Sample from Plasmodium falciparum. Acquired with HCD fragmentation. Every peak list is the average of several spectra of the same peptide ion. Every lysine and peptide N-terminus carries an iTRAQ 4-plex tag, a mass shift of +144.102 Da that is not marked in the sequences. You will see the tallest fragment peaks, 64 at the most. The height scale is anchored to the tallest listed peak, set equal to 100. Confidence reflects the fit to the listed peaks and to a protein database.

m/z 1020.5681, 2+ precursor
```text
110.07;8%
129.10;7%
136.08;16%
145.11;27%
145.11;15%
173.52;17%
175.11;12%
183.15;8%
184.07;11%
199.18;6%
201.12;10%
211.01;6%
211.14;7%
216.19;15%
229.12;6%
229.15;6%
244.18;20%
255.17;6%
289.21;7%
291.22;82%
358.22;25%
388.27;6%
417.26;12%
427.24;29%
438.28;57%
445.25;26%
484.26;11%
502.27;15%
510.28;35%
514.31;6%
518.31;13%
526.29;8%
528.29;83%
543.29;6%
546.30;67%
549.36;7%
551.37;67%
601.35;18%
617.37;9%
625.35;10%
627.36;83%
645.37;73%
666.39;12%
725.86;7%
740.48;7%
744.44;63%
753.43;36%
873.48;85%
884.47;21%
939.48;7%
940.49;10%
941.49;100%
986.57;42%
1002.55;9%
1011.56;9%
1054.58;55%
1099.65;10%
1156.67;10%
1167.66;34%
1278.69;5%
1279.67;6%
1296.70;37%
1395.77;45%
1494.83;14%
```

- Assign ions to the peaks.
  y1 at 291.22 | y2 at 438.28 | y3 at 551.37 | y4 at 666.39 | y5 at 753.43 | y6 at 884.47 | y7 at 941.49 | y8 at 1054.58 | y9 at 1167.66 | y10 at 1296.70 | y11 at 1395.77 | y12 at 1494.83 | b1 at 244.18 | b2 at 358.22 | b3 at 445.25 | b4 at 546.30 | b5 at 645.37 | b6 at 744.44 | b7 at 873.48 | b8 at 986.57 | b9 at 1099.65 | b10 at 1156.67 | y10-18 at 1278.69 | y10-17 at 1279.67 | b3-18 at 427.24 | b4-18 at 528.29 | b5-18 at 627.36 | a1 at 216.19 | a3 at 417.26 | a4 at 518.31 | a5 at 617.37 | prec-18(2+) at 1011.56 | TV internal at 201.12 | VE internal at 229.12 | cleaved tag at 145.11

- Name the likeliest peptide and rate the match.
  1. VNSTVVELLGMSDLFK	0.99

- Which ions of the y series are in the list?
  y1, y2, y3, y4, y5, y6, y7, y8, y9, y10, y11 and y12.

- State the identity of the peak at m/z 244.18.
  Ion: b1. m/z: 244.18. Corresponds to the first residue (V), charge 1+.

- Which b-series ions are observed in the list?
  b1, b2, b3, b4, b5, b6, b7, b8, b9 and b10.